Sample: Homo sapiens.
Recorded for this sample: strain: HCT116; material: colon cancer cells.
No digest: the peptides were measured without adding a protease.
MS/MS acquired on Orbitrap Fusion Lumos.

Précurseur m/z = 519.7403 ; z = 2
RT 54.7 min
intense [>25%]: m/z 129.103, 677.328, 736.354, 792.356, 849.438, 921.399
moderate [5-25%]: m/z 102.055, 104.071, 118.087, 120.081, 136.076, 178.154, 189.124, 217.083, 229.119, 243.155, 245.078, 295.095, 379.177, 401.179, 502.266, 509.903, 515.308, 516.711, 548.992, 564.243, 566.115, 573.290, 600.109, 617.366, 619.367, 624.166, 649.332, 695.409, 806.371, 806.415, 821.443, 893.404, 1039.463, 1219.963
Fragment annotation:
  118.087 y1 +V
  245.078 b2 +DE
  401.179 b3 +R
  564.243 b4 +Y
  677.328 b5 +I
  792.356 b6 +D
  921.399 b7 +E
  229.119 y2-18
  217.083 a2
  649.332 a5
  893.404 a7
  102.055 Imm-E
  136.076 Imm-Y
Possible sequences:
1. DERYIDEV 0.99
Modified residues: none
Theoretical neutral mass: 1037.4666 Da
Mass error: -0.5 ppm
Intensity explained: 48%
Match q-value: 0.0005
From protein: Voltage-dependent calcium channel subunit alpha-2/delta-2 (CACNA2D2, Q9NY47)
Observed mass: 1037.466 Da
Order not fixed by the main ion series: D1-E2